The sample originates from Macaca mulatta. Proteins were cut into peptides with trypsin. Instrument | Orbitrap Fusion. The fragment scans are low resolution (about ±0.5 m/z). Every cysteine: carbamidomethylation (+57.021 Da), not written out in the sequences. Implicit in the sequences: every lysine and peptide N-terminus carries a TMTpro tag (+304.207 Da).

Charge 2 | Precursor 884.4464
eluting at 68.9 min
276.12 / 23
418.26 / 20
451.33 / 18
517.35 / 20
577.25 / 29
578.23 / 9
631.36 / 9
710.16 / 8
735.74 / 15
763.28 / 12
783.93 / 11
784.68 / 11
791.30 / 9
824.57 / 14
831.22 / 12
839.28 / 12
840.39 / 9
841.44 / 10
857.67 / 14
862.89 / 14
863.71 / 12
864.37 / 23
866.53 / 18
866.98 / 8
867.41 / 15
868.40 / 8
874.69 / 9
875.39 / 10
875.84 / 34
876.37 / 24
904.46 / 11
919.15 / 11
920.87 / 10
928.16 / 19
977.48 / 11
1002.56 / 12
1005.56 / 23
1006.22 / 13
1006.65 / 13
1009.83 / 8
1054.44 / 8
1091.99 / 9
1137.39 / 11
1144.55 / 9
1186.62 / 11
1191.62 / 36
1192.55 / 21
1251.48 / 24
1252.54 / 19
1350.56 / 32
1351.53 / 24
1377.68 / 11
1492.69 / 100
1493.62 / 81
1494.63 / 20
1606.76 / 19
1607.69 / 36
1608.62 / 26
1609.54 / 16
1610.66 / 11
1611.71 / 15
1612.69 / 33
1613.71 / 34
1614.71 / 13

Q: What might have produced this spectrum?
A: LVNCLTGEGEDTR
How sure: 0.99

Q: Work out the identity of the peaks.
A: 276.12 y2, 418.26 b1, 517.35 b2, 577.25 y5, 578.23 y5 isotope, 631.36 b3, 763.28 y7, 791.30 b4, 864.37 y8, 875.84 p-H2O^2+, 904.46 b5, 977.48 y9, 1005.56 b6, 1137.39 y10, 1191.62 b8, 1192.55 b8 isotope, 1251.48 y11, 1252.54 y11 isotope, 1350.56 y12, 1351.53 y12 isotope, 1377.68 b10, 1492.69 b11, 1493.62 b11 isotope

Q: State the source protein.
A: Calcium and integrin-binding protein 1 (CIB1, G7MVY1), residues 131 to 143.